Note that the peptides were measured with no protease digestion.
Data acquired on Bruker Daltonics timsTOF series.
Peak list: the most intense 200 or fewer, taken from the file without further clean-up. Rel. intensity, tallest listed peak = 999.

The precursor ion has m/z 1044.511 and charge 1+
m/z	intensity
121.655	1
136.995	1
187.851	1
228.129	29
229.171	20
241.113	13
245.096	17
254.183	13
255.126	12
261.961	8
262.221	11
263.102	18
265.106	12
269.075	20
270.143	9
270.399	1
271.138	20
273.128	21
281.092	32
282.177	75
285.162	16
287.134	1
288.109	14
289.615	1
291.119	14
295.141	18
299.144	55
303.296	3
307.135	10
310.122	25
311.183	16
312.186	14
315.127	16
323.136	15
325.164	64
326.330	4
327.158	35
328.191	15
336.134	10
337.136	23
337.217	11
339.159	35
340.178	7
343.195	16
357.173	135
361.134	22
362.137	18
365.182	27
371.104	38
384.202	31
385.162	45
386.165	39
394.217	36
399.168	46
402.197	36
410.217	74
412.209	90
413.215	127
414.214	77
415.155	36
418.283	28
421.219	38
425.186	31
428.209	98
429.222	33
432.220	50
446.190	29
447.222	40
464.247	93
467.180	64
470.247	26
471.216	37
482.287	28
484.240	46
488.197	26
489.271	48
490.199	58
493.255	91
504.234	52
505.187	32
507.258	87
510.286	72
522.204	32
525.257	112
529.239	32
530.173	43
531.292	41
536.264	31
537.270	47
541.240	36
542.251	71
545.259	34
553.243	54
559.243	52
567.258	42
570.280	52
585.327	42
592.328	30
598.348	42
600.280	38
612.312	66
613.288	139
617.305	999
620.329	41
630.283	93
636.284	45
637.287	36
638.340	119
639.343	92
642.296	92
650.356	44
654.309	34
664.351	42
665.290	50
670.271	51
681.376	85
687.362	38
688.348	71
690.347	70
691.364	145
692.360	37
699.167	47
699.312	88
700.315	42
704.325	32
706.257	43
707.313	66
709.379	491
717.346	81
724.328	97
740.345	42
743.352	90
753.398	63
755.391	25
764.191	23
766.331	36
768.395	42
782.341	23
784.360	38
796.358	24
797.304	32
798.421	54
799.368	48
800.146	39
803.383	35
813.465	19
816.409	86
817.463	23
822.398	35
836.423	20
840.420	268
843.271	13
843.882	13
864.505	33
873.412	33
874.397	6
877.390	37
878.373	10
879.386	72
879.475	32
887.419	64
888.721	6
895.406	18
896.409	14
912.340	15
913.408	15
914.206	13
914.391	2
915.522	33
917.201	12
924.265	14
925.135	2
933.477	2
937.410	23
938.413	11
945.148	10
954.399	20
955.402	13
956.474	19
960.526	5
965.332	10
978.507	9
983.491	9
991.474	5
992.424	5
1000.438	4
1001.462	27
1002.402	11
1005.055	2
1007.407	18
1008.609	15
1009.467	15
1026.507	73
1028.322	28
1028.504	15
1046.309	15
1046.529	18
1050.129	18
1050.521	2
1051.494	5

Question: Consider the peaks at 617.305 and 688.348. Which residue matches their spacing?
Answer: The residue mass of alanine (A) is 71.037, which matches the gap of 71.043.

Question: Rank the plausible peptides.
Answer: EVQAPLAMW
Conf.: 99%

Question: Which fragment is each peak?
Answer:
282.177,internal APL
336.134,y2
357.173,b3
413.215,internal PLAM
414.214,internal PLAM 13C
428.209,b4
525.257,b5
617.305,y5
620.329,b6-H2O
638.340,b6
639.343,b6 13C
681.376,a7
688.348,y6
691.364,b7-H2O
692.360,b7-H2O 13C
709.379,b7
799.368,y7-NH3
840.420,b8
1026.507,prec-H2O

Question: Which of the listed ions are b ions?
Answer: b3, b4, b5, b6, b7 and b8.

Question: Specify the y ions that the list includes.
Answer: y2, y5 and y6.

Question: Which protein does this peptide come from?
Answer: Multiple PDZ domain protein (MPDZ, O75970), residues 686 to 694.